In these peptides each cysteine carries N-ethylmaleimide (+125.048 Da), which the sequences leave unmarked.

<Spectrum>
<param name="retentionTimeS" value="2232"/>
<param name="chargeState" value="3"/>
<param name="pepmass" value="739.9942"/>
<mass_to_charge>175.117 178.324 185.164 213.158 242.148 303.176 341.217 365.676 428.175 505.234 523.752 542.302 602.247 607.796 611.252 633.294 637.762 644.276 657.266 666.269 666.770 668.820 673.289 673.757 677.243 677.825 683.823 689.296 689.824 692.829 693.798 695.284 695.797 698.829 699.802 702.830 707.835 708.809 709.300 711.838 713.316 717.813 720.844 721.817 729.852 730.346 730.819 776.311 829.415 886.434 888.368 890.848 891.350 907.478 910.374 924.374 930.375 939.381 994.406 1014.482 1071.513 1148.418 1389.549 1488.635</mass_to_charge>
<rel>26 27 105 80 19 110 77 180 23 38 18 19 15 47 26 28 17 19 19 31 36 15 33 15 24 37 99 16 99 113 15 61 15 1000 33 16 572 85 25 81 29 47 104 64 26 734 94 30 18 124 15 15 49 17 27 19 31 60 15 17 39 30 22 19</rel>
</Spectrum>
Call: VLQPGEVDQQGQGVPQSDQR with an iron(III) ion in place of three protons (+52.911 Da); the site is not settled (confidence 0.90)
Matched peaks: 175.12 (y1) | 185.16 (a2) | 213.16 (b2) | 303.18 (y2) | 341.22 (b3) | 365.68 (y6(2+)) | 428.18 (int. PQSD) | 505.23 (y4) | 633.29 (y5) | 677.24 (b6) | 713.32 (y6-NH3) | 730.35 (y6) | 776.31 (b7) | 829.42 (y7) | 886.43 (y8) | 890.85 (y16(2+)) | 930.38 (y17-H2O(2+)) | 939.38 (y17(2+)) | 994.41 (y18-H2O(2+)) | 1014.48 (y9) | 1071.51 (y10) | 1389.55 (b13) | 1488.64 (b14)

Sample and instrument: The study covers Yarrowia lipolytica and Rhodotorula toruloides. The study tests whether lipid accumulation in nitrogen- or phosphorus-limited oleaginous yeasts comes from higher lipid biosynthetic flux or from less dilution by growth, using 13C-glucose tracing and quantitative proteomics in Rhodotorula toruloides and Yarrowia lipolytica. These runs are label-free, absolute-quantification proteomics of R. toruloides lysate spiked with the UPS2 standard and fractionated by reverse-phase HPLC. Sample details: strain: IFO0880; material: cells; method: label-free data-dependent acquisition, Orbitrap Fusion Lumos. Enzyme: trypsin. Fragmented using HCD.